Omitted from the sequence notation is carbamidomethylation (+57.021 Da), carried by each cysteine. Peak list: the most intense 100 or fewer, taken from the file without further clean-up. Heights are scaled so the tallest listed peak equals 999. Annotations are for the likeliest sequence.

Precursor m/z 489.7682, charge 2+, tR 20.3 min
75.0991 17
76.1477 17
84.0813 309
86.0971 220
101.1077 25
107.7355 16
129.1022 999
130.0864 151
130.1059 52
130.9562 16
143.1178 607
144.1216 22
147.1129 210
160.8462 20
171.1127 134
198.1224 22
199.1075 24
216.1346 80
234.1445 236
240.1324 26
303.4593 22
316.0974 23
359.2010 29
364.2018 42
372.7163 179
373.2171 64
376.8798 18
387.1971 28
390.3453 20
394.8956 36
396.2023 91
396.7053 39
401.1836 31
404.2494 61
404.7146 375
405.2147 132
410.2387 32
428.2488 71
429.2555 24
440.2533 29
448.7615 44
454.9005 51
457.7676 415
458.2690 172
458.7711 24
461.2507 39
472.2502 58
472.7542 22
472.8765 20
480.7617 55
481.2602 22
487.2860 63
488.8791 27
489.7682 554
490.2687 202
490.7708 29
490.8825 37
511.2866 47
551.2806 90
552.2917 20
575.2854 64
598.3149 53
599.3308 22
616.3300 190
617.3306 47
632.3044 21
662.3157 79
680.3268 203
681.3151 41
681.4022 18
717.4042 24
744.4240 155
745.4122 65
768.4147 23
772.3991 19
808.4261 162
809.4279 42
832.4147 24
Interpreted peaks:
* 84.08 = Imm-K-NH3
* 86.10 = Imm-L/I
* 101.11 = Imm-K
* 129.10 = y1-H2O
* 130.09 = y1-NH3
* 130.11 = y1-H2O+i
* 143.12 = a2
* 144.12 = a2+i
* 147.11 = y1
* 171.11 = b2
* 216.13 = y2-H2O
* 234.14 = y2
* 372.72 = y7-CH4SO²⁺
* 373.22 = y7-CH4SO²⁺+i
* 396.20 = y7-NH3²⁺
* 396.71 = y7-NH3²⁺+i
* 404.25 = y4
* 404.71 = y7²⁺
* 405.21 = y7²⁺+i
* 410.24 = b4-H2O
* 428.25 = b4
* 429.26 = y8-CH4SO²⁺
* 457.77 = parent-CH4SO²⁺
* 458.27 = parent-CH4SO²⁺+i
* 458.77 = parent-CH4SO²⁺+2i
* 461.25 = y8²⁺
* 480.76 = parent-H2O²⁺
* 481.26 = parent-H2O²⁺+i
* 487.29 = y5-CH4SO
* 489.77 = parent²⁺
* 490.27 = parent²⁺+i
* 490.77 = parent²⁺+2i
* 511.29 = b5-CH4SO
* 551.28 = y5
* 575.29 = b5
* 616.33 = y6-CH4SO
* 617.33 = y6-CH4SO+i
* 632.30 = b6
* 662.32 = y6-H2O
* 680.33 = y6
* 744.42 = y7-CH4SO
* 808.43 = y7
* 809.43 = y7+i
* 832.41 = b8
Sequence: GLKEM(ox)GLSK, high
Elemental formula: C41H75N11O14S
Calculated monoisotopic mass: 977.5216 Da
Cleavages seen: 8 of 8
Source protein: Oligopeptide ABC transporter (Binding lipoprotein) (BATR1942_03350, A0ABM5LUU7)
Protein positions: 376-384
Organism: Bacillus atrophaeus
Residues whose order the peaks leave open: none

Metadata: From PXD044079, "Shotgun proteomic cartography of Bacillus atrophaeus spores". The analysed material came from Bacillus atrophaeus ATCC 9372. Experimental condition: strain: ATCC 9372; material: spores; extract: SDS-PAGE single band, trypsin digest. The digesting enzyme was trypsin. Note that the instrument was Q Exactive HF.